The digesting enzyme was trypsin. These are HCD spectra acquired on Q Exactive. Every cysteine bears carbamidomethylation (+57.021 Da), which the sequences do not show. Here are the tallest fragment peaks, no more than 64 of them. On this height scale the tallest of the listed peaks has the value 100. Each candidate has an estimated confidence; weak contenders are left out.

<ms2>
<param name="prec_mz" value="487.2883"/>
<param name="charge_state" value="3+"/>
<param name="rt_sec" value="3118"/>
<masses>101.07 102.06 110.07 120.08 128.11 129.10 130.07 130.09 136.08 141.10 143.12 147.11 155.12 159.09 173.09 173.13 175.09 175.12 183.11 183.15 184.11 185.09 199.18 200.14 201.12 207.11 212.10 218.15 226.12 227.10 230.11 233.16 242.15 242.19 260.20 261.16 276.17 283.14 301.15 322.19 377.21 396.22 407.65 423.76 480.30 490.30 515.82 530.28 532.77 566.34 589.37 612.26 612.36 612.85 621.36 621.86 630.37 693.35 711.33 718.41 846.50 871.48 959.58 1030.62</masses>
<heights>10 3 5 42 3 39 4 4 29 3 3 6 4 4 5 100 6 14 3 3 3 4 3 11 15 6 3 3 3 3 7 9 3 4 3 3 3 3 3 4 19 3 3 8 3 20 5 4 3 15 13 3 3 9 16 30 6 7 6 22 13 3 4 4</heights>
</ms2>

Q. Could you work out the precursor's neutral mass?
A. 1458.843 Da, i.e. (m/z − 1.00728) × 3.

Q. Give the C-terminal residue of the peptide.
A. Arginine [R].

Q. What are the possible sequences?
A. SLQTALKEVITTR
Reliability: very strong
Alternative assignments: none

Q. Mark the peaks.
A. imm Q (101.07) | imm E (102.06) | TA internal (173.09) | a2 (173.13) | y1 (175.12) | b2-H2O (183.11) | b2 (201.12) | QT-H2O internal (212.10) | QT internal (230.11) | LQ internal (242.15) | LK internal (242.19) | y2 (276.17) | QTA-H2O internal (283.14) | QTA internal (301.15) | y3 (377.21) | y7(2+) (423.76) | y8(2+) (480.30) | y4 (490.30) | y9(2+) (515.82) | y10(2+) (566.34) | y5 (589.37) | y11-H2O(2+) (621.36) | y11-NH3(2+) (621.86) | y11(2+) (630.37) | y6 (718.41) | y7 (846.50) | y8 (959.58) | y9 (1030.62)

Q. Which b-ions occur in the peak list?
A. b2.

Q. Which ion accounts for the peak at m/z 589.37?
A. For m/z 589.37, the assignment is y5: the last 5 residues (VITTR), charge 1+.